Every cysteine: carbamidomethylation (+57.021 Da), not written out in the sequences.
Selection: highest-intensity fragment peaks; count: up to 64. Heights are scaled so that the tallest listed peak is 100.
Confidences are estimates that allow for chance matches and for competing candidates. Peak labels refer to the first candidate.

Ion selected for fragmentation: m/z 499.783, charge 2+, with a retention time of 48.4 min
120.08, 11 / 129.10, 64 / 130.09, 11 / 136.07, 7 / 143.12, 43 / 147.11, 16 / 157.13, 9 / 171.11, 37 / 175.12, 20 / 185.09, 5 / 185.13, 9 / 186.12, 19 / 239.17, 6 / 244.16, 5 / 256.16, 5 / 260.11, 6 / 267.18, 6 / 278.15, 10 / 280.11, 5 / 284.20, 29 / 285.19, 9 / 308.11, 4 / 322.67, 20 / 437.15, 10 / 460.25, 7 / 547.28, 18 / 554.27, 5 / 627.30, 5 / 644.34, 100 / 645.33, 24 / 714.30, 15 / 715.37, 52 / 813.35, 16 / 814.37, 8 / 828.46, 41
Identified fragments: 175.12 y1+; 460.25 y4+; 547.28 y5+; 644.34 y6+; 322.67 y6++; 715.37 y7+; 828.46 y8+; 171.11 b2+; 284.20 b3+; 627.30 y6-NH3+; 143.12 a2+; 157.13 int. IA-CO; 185.09 int. PS; 185.13 int. IA
Assignment: AVIAPSGVER (99%)
Mods: none | Chemical formula: C43H75N13O14 | Monoisotopic mass: 997.5556 Da | Cleavages seen: 6 of 9 | From protein: NADH dehydrogenase [ubiquinone] 1 beta subcomplex subunit 11, mitochondrial (Ndufb11, A6JZT7) | Residues: 34-43 | Observed mass: 997.551 Da | Residues whose order the peaks leave open: A1-V2, G7-E9

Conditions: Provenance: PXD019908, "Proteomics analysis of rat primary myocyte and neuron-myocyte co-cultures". Sample source (organism): Rattus norvegicus. The proteins underwent trypsin digestion. The measurements were made on Q Exactive.